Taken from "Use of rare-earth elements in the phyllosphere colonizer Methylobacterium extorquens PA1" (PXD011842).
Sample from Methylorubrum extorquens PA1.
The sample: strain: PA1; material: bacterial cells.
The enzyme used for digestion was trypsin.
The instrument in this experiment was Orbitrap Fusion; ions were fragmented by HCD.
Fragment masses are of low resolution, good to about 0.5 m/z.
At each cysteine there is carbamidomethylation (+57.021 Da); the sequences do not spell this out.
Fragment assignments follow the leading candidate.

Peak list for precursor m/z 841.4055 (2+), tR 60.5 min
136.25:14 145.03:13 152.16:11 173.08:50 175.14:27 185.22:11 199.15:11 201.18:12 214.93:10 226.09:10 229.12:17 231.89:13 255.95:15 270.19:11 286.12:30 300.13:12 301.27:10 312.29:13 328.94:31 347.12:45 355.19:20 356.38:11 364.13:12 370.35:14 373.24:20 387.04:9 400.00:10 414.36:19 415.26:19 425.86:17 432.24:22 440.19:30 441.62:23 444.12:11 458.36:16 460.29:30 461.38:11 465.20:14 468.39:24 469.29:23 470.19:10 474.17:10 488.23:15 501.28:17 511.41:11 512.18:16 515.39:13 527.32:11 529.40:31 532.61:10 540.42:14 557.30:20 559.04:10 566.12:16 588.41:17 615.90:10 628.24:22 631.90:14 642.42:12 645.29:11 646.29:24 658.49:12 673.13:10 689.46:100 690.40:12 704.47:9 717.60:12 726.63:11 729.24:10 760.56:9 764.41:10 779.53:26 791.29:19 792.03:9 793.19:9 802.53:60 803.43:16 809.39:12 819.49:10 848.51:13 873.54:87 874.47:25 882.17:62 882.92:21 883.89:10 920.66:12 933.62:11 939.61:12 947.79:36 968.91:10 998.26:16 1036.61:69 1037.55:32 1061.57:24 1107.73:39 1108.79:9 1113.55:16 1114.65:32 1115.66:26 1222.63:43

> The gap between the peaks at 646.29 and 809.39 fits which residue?
The gap comes to 163.10. The residue that fits is tyrosine (Y), residue mass 163.06.

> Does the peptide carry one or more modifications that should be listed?
The answer is no.

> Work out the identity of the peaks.
175.14 [y1 +R], 588.41 [y5], 689.46 [y6 +T], 802.53 [y7 +I], 873.54 [y8 +A], 1036.61 [y9 +Y], 1107.73 [y10 +A], 1222.63 [y11 +D], 145.03 [b2 +SG], 347.12 [b4 +SD], 646.29 [b7 +LDA], 809.39 [b8 +Y], 557.30 [b6-H2O], 628.24 [b7-H2O], 432.24 [a5], 460.29 [b5 or y4], 136.25 [imm(Y)], 690.40 [y6 13C], 803.43 [y7 13C], 874.47 [y8 13C], 1037.55 [y9 13C], 1108.79 [y10 13C]

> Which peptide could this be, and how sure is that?
SGSDLDAYAITQGVER
Confidence: high, 99%
Alternative assignments: n/a

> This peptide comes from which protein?
Putative fatty acid synthase multidomain protein (RkpA-like wcbR-like) (TK0001_4078, A0A2N9ATX9), residues 1183 to 1198 (shared; other genes: 1).

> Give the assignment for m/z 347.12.
The annotation at m/z 347.12 is b4, which stands for the first 4 residues (SGSD), charge 1+.